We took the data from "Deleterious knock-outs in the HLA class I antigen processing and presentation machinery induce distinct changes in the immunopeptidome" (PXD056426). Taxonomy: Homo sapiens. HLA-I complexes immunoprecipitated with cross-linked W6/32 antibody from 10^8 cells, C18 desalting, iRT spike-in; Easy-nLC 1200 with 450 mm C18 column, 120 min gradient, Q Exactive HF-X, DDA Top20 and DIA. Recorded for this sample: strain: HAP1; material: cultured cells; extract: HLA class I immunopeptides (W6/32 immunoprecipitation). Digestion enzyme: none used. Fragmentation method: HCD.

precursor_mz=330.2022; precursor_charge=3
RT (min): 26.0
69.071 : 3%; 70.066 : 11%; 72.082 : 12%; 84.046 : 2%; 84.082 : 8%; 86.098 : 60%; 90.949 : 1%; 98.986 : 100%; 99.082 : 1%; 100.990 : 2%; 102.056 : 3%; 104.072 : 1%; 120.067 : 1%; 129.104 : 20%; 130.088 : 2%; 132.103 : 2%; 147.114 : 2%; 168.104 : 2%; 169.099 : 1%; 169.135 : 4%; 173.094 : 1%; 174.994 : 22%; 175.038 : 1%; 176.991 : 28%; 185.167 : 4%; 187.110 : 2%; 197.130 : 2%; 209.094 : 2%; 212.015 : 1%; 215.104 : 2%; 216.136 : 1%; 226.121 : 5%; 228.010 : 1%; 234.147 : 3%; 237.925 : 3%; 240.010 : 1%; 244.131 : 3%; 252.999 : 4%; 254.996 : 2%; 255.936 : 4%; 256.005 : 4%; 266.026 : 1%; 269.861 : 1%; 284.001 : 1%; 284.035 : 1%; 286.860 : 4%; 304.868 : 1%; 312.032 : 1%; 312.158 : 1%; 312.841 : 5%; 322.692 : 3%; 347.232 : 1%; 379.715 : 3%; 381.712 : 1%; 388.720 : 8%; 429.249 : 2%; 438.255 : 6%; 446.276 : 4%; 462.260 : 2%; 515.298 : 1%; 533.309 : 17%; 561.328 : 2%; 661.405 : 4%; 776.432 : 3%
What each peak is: y1 +L = 132.103, y4 +GRT = 446.276, y5 +S = 533.309, y6 +K = 661.405, y7 +D = 776.432, y7 2+ = 388.720, y8 2+ +V = 438.255, b8 2+ = 429.249, y5-H2O = 515.298, y6-NH3 2+ = 322.692, y7-H2O 2+ = 379.715, a2 = 185.167, imm. V = 72.082, imm. K-NH3 = 84.082, imm. L/I = 86.098
ID: IVDKSGRTL
Probability: 99%
Theoretical neutral mass: 987.5713 Da
Protein: Methionine synthase (MTR, Q99707)
Organism: Homo sapiens
Precursor neutral mass: 987.585 Da
Stretches of unproven order: G6-T8